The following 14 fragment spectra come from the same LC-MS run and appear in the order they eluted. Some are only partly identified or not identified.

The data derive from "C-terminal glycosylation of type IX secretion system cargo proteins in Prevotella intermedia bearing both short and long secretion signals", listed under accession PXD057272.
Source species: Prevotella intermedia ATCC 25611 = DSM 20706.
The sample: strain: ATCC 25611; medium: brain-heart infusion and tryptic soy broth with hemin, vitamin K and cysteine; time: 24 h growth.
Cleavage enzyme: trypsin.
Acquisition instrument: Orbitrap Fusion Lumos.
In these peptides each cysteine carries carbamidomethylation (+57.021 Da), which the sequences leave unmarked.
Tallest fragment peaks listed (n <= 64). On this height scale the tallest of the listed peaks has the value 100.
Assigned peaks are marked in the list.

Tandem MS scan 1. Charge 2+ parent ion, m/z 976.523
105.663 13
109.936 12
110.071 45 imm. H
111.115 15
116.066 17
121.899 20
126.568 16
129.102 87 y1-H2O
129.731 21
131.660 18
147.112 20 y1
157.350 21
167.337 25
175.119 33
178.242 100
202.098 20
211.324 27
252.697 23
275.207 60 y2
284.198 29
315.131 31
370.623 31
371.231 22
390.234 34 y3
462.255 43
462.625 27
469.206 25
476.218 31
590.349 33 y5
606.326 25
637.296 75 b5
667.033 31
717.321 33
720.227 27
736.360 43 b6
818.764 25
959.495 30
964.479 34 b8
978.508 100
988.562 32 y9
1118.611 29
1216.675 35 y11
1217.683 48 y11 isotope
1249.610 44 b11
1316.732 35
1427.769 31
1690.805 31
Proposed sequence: IQ(deam)EHQVVEGEVISIDKK
P(correct): 60%
Alternatives: IQEHQ(deam)VVEGEVISIDKK, probability 40%
Same sequence; the site is what is uncertain.

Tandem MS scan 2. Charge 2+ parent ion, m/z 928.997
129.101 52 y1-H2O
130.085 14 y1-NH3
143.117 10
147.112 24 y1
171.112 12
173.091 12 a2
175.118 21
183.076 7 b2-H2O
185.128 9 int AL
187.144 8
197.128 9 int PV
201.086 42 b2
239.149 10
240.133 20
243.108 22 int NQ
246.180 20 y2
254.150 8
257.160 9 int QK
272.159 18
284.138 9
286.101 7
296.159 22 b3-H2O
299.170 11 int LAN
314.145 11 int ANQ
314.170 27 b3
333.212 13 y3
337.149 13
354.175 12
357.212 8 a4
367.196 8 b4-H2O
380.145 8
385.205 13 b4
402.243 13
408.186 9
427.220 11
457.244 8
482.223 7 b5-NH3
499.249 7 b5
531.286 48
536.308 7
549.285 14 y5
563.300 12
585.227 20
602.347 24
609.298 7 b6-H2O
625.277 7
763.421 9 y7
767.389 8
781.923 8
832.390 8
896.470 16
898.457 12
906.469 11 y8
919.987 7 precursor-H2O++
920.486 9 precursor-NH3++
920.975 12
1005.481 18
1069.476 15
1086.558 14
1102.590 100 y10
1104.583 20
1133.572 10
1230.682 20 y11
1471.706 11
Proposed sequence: EALANQKPVE(me)TISESVK
P(correct): 80%
Alternatives: EALANQKPVETISE(me)SVK, probability 10%
Same sequence; the site is what is uncertain.

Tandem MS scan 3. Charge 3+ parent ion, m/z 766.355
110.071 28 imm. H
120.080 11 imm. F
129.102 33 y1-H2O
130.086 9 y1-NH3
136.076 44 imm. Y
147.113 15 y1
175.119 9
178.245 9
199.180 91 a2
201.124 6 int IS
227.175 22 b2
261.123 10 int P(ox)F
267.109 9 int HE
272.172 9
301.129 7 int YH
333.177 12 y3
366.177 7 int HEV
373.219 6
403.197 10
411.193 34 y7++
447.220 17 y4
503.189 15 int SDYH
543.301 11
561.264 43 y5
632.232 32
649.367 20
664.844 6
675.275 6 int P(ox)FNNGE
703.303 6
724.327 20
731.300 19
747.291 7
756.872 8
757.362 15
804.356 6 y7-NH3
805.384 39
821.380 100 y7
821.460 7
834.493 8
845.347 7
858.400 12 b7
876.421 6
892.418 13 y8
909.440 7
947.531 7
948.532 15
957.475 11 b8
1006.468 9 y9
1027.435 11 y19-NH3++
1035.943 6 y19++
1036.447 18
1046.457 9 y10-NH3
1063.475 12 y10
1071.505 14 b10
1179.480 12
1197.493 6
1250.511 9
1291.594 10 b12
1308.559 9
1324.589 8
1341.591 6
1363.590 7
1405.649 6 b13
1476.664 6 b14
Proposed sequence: LISDYHEVGGYGNAP(ox)FNNGEK
P(correct): 50%
Alternatives: none

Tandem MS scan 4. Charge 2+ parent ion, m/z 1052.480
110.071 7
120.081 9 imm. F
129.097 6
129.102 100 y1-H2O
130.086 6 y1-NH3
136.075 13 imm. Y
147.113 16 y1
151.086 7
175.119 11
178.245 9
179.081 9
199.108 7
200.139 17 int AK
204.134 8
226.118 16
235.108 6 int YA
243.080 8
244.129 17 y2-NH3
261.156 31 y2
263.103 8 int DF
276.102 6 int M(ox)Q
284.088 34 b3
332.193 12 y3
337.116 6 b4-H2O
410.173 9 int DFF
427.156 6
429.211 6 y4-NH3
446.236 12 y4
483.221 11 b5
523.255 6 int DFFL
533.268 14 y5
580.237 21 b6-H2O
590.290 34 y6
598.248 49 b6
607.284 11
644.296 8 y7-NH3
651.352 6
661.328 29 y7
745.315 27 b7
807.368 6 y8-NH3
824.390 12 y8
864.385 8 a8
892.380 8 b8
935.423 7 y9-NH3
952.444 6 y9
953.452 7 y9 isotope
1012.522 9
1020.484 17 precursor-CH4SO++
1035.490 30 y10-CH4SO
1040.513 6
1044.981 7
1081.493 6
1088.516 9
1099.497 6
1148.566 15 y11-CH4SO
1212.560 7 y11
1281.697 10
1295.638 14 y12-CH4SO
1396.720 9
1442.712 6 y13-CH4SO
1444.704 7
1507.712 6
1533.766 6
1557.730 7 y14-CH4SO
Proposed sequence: D(-h2o)GEAKDFFLM(ox)QYAGSNANK
P(correct): 55%
Alternatives: DGE(-h2o)AKDFFLM(ox)QYAGSNANK, probability 35%
Same sequence; the site is what is uncertain.

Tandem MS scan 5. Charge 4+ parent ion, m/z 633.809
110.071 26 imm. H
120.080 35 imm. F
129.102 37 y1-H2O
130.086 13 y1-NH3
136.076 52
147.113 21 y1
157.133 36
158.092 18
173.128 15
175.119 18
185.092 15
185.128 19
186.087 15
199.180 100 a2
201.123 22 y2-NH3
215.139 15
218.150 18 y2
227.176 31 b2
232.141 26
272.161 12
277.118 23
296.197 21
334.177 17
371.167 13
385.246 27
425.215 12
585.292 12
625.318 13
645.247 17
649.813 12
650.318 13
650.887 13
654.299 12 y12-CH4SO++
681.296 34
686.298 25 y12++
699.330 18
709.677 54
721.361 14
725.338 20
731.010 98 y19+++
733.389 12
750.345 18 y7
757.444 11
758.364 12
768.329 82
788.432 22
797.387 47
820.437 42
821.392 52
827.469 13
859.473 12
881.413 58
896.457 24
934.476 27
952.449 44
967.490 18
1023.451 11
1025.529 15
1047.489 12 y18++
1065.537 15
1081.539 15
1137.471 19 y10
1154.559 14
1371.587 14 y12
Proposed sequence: LLDPPLHEFVPHDEE(me)GQEAM(ox)AK
P(correct): 20%
Alternatives: LLDPPLHEFVPHDE(me)EGQEAM(ox)AK, probability 15%
Same sequence; the site is what is uncertain.

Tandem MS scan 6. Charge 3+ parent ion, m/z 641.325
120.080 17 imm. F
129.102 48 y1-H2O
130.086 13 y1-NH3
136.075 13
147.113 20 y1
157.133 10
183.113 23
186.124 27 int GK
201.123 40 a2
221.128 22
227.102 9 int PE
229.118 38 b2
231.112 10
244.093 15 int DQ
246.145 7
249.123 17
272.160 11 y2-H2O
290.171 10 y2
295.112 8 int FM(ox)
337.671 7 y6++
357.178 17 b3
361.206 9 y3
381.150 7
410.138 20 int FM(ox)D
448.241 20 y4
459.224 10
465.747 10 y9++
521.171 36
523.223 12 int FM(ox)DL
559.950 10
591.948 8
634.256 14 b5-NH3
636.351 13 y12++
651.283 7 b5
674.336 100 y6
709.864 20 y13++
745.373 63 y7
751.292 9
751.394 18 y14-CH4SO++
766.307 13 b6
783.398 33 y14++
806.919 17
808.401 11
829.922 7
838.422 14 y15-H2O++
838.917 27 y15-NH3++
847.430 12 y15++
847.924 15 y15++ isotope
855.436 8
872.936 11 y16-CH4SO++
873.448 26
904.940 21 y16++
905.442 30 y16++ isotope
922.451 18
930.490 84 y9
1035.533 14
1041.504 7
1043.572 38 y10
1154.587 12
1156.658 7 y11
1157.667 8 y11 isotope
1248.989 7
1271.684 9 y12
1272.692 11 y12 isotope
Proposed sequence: LDQFM(ox)DLIGKAPESAE(me)K
P(correct): 90%
Alternatives: none
Formula: C84H136N20O29S; Cleavages seen: 14 of 16

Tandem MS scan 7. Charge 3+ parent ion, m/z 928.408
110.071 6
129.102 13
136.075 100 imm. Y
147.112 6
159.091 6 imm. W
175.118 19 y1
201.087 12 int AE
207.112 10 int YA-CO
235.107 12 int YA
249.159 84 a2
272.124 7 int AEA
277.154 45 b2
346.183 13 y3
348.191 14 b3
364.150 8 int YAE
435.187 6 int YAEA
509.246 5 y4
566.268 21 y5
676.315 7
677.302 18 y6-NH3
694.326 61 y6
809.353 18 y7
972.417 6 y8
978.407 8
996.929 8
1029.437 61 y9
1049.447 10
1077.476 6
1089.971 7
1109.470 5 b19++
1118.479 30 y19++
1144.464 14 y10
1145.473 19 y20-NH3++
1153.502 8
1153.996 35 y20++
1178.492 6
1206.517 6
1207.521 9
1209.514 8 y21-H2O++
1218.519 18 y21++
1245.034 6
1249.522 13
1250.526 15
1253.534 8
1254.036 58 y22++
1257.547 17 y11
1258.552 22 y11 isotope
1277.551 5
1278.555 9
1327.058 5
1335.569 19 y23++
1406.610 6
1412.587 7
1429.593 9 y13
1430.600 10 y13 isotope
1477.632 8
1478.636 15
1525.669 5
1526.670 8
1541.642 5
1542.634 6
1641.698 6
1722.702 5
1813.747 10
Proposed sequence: IYAEAGWN(deam)RYEGDLDGYDQGYGNR
P(correct): 90%
Alternatives: none
Formula: C122H167N33O43; Cleavages seen: 16 of 23

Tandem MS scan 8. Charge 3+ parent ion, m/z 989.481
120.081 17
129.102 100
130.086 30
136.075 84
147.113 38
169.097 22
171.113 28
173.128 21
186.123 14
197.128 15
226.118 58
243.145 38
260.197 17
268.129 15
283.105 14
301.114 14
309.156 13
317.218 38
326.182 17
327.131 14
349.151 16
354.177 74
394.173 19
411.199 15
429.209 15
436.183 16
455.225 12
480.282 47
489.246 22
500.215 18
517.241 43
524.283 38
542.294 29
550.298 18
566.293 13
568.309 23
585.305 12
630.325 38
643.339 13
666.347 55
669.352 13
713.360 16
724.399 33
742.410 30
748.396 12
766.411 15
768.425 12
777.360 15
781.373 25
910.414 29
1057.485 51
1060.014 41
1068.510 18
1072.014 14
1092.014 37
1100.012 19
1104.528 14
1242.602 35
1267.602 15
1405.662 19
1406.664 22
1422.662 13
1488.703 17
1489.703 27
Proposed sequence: unknown

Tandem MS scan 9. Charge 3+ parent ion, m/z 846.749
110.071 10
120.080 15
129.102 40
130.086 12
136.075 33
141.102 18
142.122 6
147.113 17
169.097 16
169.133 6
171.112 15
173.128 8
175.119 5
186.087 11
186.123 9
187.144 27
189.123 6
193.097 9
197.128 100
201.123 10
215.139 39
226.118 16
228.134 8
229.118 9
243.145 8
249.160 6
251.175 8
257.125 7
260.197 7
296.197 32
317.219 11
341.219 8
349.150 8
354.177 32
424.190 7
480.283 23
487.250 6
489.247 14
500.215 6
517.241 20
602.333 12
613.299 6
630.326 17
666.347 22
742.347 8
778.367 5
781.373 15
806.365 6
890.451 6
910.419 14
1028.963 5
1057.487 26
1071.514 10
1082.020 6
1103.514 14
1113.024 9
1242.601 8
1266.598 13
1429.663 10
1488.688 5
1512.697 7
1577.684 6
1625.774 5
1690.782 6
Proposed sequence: unassigned

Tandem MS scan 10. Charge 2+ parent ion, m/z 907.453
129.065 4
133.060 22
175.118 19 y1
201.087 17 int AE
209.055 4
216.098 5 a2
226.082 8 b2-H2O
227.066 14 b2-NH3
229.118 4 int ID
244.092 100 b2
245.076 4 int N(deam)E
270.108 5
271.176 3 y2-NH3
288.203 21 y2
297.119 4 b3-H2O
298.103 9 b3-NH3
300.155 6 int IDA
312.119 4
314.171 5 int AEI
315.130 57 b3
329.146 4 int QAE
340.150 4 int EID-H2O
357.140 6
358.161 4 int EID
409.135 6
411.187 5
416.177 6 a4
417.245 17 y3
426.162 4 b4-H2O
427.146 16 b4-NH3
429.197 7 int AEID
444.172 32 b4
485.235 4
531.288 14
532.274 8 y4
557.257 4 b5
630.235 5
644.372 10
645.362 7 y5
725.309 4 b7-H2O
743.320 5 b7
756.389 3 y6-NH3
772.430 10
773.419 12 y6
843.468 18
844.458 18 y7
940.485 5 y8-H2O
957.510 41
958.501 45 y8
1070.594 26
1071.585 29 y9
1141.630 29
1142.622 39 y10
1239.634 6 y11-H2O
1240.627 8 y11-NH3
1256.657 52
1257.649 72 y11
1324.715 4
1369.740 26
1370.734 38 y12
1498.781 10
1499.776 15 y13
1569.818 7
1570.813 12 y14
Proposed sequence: DQAEIDALNAQIN(deam)ELR
P(correct): 60%
Alternatives: DQAEIDALNAQ(deam)INELR, probability 20%; DQAEIDALN(deam)AQINELR, probability 15%
Same sequence; the site is what is uncertain.

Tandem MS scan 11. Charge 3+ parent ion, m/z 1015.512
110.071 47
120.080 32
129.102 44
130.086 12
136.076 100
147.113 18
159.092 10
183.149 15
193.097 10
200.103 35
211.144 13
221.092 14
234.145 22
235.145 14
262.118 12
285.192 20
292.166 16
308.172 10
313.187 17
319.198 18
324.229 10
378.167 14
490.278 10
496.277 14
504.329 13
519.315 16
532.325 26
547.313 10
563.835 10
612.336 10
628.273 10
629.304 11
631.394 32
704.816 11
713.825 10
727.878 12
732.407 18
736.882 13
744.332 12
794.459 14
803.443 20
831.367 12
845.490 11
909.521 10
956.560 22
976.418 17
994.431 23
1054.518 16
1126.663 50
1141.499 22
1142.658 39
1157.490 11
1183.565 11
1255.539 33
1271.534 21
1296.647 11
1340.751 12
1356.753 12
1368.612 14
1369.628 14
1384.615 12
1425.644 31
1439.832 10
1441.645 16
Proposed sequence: unassigned

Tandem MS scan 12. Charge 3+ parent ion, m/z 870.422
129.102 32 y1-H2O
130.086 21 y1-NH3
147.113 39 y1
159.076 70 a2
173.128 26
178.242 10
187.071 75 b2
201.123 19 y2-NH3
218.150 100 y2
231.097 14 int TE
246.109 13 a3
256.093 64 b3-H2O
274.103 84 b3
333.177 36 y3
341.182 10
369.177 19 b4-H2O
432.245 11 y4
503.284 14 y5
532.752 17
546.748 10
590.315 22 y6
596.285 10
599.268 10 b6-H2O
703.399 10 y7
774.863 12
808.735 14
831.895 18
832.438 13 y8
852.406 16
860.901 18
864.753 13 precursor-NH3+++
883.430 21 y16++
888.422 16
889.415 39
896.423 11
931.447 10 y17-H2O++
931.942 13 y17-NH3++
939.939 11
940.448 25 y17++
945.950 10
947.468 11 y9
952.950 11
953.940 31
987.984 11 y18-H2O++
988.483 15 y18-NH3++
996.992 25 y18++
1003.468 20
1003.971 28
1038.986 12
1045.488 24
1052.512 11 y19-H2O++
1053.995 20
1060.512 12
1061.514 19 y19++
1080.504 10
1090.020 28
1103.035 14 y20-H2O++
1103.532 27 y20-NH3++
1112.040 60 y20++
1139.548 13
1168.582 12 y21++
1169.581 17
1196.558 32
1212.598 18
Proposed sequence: DASLTEINPLVITEQDELSAVDAK with a calcium ion in place of two protons (+37.947 Da); the site is not settled
P(correct): 90%
Alternatives: none
Protein's organism: Prevotella intermedia

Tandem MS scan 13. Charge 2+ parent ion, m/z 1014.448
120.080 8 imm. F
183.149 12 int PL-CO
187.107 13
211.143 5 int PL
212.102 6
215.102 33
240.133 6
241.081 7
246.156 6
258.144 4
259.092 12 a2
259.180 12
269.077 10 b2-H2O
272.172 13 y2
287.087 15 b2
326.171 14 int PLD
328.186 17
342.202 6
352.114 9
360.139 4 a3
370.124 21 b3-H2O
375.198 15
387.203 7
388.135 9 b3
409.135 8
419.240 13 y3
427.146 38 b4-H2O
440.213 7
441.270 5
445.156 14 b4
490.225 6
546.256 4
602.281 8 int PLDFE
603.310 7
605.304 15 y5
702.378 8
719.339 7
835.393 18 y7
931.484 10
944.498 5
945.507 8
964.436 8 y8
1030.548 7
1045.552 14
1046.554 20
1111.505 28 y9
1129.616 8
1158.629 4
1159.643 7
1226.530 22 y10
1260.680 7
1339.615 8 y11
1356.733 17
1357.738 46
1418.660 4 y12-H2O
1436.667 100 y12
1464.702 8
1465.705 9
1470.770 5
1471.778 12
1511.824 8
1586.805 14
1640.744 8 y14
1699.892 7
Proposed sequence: (ac)-DETGFPLDFETEGEFPR
P(correct): 85%
Alternatives: none
Formula: C91H126N20O33; Cleavages seen: 12 of 16

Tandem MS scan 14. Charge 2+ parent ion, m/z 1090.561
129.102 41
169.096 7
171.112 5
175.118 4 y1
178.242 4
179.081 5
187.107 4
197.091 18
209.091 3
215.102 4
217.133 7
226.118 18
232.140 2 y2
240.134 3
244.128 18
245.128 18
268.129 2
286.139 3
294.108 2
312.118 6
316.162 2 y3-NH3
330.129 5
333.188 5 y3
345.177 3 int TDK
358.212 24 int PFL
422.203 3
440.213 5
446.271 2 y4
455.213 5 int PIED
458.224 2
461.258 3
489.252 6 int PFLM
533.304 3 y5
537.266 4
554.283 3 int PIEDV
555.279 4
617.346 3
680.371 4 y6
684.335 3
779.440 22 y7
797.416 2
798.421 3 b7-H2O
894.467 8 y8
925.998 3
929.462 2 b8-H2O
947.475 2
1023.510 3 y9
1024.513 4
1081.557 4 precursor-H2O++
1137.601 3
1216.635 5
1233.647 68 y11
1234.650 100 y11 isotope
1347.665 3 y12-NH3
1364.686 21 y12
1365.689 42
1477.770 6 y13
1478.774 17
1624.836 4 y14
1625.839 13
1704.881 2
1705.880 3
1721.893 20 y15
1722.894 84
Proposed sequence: (carb)-ATDKPFLMPIEDVFSITGR
P(correct): 55%
Alternatives: ATDK(carb)PFLMPIEDVFSITGR, probability 30%
Same sequence; the site is what is uncertain.
Protein's organism: Prevotella intermedia